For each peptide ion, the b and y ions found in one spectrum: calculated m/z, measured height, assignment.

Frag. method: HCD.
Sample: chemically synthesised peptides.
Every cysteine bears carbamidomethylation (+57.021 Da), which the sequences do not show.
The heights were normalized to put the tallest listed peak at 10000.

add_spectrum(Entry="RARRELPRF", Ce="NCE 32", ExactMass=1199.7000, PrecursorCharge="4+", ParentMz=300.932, ions=[(166.09,1146,"y(1)+"),(180.79,2291,"b(4)+++"),(192.63,1250,"b(3)++"),(210.12,938,"y(3)++"),(223.80,4167,"b(5)+++"),(228.15,729,"b(2)+"),(261.50,1146,"b(6)+++"),(270.68,1459,"b(4)++"),(293.85,1042,"b(7)+++"),(322.19,2812,"y(2)+"),(325.19,417,"y(7)+++"),(335.20,521,"b(5)++"),(348.87,1666,"y(8)+++"),(384.25,729,"b(3)+"),(391.74,312,"b(6)++"),(409.24,312,"y(6)++"),(419.24,10000,"y(3)+"),(440.27,2188,"b(7)++"),(487.29,312,"y(7)++"),(532.32,1666,"y(4)+"),(661.37,521,"y(5)+")])

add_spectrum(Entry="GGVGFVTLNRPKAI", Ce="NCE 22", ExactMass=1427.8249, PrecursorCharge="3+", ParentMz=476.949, ions=[(115.05,100,"b(2)+"),(214.12,700,"b(3)+"),(271.14,400,"b(4)+"),(418.21,200,"b(5)+"),(456.78,800,"y(8)++"),(506.32,1899,"y(9)++"),(579.85,1899,"y(10)++"),(608.36,10000,"y(11)++"),(657.90,400,"y(12)++"),(698.43,200,"y(6)+"),(912.56,200,"y(8)+")])

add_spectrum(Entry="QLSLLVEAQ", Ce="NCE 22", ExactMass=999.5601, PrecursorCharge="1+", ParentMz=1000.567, ions=[(147.08,200,"y(1)+"),(218.11,400,"y(2)+"),(242.15,400,"b(2)+"),(329.18,300,"b(3)+"),(347.16,600,"y(3)+"),(442.27,1500,"b(4)+"),(446.22,1899,"y(4)+"),(555.35,5498,"b(5)+"),(559.31,2300,"y(5)+"),(654.42,8701,"b(6)+"),(672.39,1200,"y(6)+"),(759.42,1700,"y(7)+"),(783.46,7998,"b(7)+"),(854.50,10000,"b(8)+"),(872.51,100,"y(8)+")])

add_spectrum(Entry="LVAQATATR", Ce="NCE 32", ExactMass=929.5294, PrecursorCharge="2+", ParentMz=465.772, ions=[(175.12,500,"y(1)+"),(213.16,2400,"b(2)+"),(276.17,200,"y(2)+"),(284.20,300,"b(3)+"),(324.18,100,"y(6)++"),(347.20,300,"y(3)+"),(448.25,1300,"y(4)+"),(519.29,3401,"y(5)+"),(647.35,2100,"y(6)+"),(718.38,10000,"y(7)+"),(817.45,900,"y(8)+")])

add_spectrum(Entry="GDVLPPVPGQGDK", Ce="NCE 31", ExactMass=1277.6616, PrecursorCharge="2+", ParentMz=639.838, ions=[(147.11,200,"y(1)+"),(173.06,200,"b(2)+"),(272.12,5898,"b(3)+"),(385.21,500,"b(4)+"),(399.21,500,"y(8)++"),(447.74,8999,"y(9)++"),(482.26,100,"b(5)+"),(601.29,4199,"y(6)+"),(678.38,200,"b(7)+"),(700.36,400,"y(7)+"),(797.42,1899,"y(8)+"),(894.47,10000,"y(9)+"),(1007.55,100,"y(10)+")])

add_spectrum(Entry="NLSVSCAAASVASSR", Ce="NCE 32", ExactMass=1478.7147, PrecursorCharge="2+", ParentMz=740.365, ions=[(175.12,500,"y(1)+"),(228.13,4299,"b(2)+"),(262.15,200,"y(2)+"),(315.17,1000,"b(3)+"),(349.18,600,"y(3)+"),(420.22,1100,"y(4)+"),(490.23,200,"y(10)++"),(501.27,200,"b(5)+"),(519.29,500,"y(5)+"),(606.32,1899,"y(6)+"),(677.36,2600,"y(7)+"),(748.39,3401,"y(8)+"),(819.43,2700,"y(9)+"),(979.46,3201,"y(10)+"),(1066.49,10000,"y(11)+"),(1165.56,3301,"y(12)+"),(1252.59,5000,"y(13)+")])

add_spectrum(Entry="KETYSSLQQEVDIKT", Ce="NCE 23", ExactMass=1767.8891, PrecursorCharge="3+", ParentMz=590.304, ions=[(120.07,10000,"y(1)+"),(248.16,8180,"y(2)+"),(258.14,606,"b(2)+"),(288.17,404,"y(5)++"),(359.19,707,"b(3)+"),(361.24,3131,"y(3)+"),(405.21,2525,"b(7)++"),(416.72,2424,"y(7)++"),(469.23,3637,"b(8)++"),(476.27,4847,"y(4)+"),(480.75,4140,"y(8)++"),(522.26,2120,"b(4)+"),(533.26,4038,"b(9)++"),(575.34,6563,"y(5)+"),(580.81,3333,"y(10)++"),(597.79,4544,"b(10)++"),(609.29,1717,"b(5)+"),(647.32,1212,"b(11)++"),(696.32,9896,"b(6)+"),(704.38,6361,"y(6)+"),(704.83,3434,"b(12)++"),(761.38,2322,"b(13)++"),(809.40,8683,"b(7)+"),(825.42,3937,"b(14)++"),(832.44,8585,"y(7)+"),(937.46,3738,"b(8)+"),(960.50,2322,"y(8)+"),(1065.52,1212,"b(9)+")])

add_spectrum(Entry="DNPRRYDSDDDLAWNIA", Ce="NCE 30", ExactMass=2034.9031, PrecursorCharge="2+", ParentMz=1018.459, ions=[(159.09,1300,"immonium W"),(317.18,300,"y(3)+"),(483.23,500,"b(4)+"),(503.26,600,"y(4)+"),(675.27,6499,"b(11)++"),(731.81,700,"b(12)++"),(767.33,1500,"b(13)++"),(802.40,500,"b(6)+"),(860.37,2200,"b(14)++"),(903.92,1100,"y(15)++"),(917.42,6201,"b(7)+"),(960.95,10000,"y(16)++"),(973.93,1899,"b(16)++"),(1119.50,1400,"y(10)+"),(1234.52,1000,"y(11)+"),(1349.54,900,"b(11)+")])

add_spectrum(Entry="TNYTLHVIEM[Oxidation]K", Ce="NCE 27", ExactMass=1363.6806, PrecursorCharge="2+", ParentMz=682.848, ions=[(147.11,1700,"y(1)+"),(216.10,10000,"b(2)+"),(294.15,5200,"y(2)+"),(379.16,3201,"b(3)+"),(386.70,500,"y(6)++"),(423.19,2500,"y(3)+"),(443.25,400,"y(7)++"),(480.21,1899,"b(4)+"),(493.77,700,"y(8)++"),(536.27,3799,"y(4)+"),(575.30,7598,"y(9)++"),(593.29,800,"b(5)+"),(609.79,400,"b(10)++"),(632.32,3101,"y(10)++"),(635.34,3501,"y(5)+"),(730.35,2800,"b(6)+"),(772.40,7002,"y(6)+"),(829.42,3799,"b(7)+"),(885.49,3501,"y(7)+"),(942.50,3301,"b(8)+"),(986.53,5098,"y(8)+"),(1071.55,4199,"b(9)+"),(1149.60,3701,"y(9)+"),(1218.58,1300,"b(10)+")])

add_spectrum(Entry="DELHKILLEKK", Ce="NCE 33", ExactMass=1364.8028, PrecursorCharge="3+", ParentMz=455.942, ions=[(147.11,10000,"y(1)+"),(245.08,5742,"b(2)+"),(259.17,741,"y(4)++"),(275.21,4814,"y(2)+"),(315.71,741,"y(5)++"),(368.70,926,"b(6)++"),(372.25,185,"y(6)++"),(404.25,2222,"y(3)+"),(425.25,741,"b(7)++"),(436.30,926,"y(7)++"),(495.22,1482,"b(4)+"),(504.83,5557,"y(8)++"),(517.33,5000,"y(4)+"),(561.37,3518,"y(9)++"),(610.36,555,"b(10)++"),(623.31,2778,"b(5)+"),(625.90,370,"y(10)++"),(630.42,3333,"y(5)+"),(736.40,1482,"b(6)+"),(743.50,1852,"y(6)+"),(849.48,370,"b(7)+"),(871.60,1482,"y(7)+")])